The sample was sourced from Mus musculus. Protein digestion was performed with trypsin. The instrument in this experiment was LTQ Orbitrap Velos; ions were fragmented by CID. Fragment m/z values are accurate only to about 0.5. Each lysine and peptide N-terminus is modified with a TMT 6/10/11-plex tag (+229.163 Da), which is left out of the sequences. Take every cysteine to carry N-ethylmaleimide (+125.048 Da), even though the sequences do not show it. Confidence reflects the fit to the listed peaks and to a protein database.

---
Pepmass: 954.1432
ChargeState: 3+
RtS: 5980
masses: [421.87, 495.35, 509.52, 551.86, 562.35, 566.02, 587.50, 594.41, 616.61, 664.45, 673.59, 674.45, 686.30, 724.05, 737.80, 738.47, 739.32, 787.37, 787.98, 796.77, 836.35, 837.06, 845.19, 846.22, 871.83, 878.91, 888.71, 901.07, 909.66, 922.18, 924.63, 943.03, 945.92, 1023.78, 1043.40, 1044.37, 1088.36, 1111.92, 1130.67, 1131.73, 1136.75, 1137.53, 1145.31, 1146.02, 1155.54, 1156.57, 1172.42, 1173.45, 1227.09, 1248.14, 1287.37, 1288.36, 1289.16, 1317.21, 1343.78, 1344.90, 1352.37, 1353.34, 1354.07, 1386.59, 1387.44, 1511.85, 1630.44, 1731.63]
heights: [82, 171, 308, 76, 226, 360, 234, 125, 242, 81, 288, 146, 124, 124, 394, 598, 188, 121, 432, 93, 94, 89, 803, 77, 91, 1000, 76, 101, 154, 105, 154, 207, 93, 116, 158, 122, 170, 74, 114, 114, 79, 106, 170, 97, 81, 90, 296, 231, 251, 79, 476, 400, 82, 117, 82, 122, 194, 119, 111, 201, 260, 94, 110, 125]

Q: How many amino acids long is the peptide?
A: It contains 18 residues.

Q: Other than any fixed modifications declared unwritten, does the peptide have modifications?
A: None.

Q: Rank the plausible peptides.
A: KPWFLTNEVDECENYFSR
How sure: very strong
Next best: none in contention

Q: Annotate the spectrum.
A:
ion	m/z
b4++	509.52
b5++	566.02
b1+	587.50
b6++	616.61
b7++	673.59
y5+	686.30
b8++	737.80
b9++	787.37
b10++	845.19
b11++	909.66
y14++	922.18
b12++	1023.78
y7+	1043.40
y7+ isotope	1044.37
b13++	1088.36
b5+	1130.67
y17++	1137.53
b14++	1145.31
y8+	1172.42
y8+ isotope	1173.45
b15++	1227.09
y9+	1287.37
y9+ isotope	1288.36
b17++	1343.78
y10+	1386.59

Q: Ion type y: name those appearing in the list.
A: y5, y7, y8, y9, y10, y14 and y17.

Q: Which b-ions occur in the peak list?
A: b1, b4, b5, b6, b7, b8, b9, b10, b11, b12, b13, b14, b15 and b17.

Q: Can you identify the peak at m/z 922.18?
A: m/z 922.18 represents y14++, namely the last 14 residues (LTNEVDECENYFSR), charge 2+.